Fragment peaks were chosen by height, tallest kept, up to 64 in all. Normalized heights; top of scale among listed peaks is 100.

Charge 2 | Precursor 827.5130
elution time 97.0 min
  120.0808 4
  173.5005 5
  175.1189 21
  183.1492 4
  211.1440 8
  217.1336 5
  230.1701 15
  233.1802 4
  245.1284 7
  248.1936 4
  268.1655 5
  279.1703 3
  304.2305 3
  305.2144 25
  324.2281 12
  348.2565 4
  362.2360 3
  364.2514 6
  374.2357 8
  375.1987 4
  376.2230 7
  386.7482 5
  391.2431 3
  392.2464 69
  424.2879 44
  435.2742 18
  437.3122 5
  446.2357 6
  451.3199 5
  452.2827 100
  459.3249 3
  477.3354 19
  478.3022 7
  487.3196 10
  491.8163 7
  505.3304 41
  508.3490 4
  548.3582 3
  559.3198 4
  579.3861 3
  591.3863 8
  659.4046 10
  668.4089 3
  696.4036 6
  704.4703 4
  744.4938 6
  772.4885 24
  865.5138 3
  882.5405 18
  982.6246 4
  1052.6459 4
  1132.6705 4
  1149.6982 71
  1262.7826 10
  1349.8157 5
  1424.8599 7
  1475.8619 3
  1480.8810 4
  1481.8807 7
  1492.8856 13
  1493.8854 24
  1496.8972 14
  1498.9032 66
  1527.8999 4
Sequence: [TMTpro]-SIPGLPLLLAAER
Estimated confidence: 99%
Modifications: a TMTpro tag on the N-terminus
Formula: C70[13C]7H133N17[15N]2O20
Precursor mass error: -2.1 ppm
Bonds covered: 10 of 12
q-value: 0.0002
From protein: Tripartite motif-containing protein 46 (Trim46, A0A0G2JXN2)
Position in protein: 557-569
Protein's organism: Rattus norvegicus
Observed mass: 1653.011 Da
Annotated peaks: 1149.6982 -> y_11; 392.2464 -> b_1; 505.3304 -> b_2; 305.2144 -> tag ion; 772.4885 -> b_5; 175.1189 -> y_1; 477.3354 -> a_2; 882.5405 -> y_8; 324.2281 -> internal-LPL; 659.4046 -> b_4; 1262.7826 -> y_12; 487.3196 -> b_2-H2O; 591.3863 -> internal-PGLPLL; 478.3022 -> internal-PGLPL; 364.2514 -> a_1; 446.2357 -> y_4; 744.4938 -> a_5; 437.3122 -> internal-LPLL; 268.1655 -> internal-IPG; 559.3198 -> y_5; 1052.6459 -> y_10; 1132.6705 -> y_11-NH3; 508.3490 -> internal-PLLLA; 375.1987 -> y_3; 982.6246 -> b_7; 865.5138 -> y_8-NH3; 579.3861 -> internal-PLLLAA

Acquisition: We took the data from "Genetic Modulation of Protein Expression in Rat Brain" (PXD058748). The biological source of the sample is Rattus norvegicus. Recorded for this sample: material: whole brain. Digestion: trypsin. Instrument and fragmentation method: Orbitrap Fusion, HCD.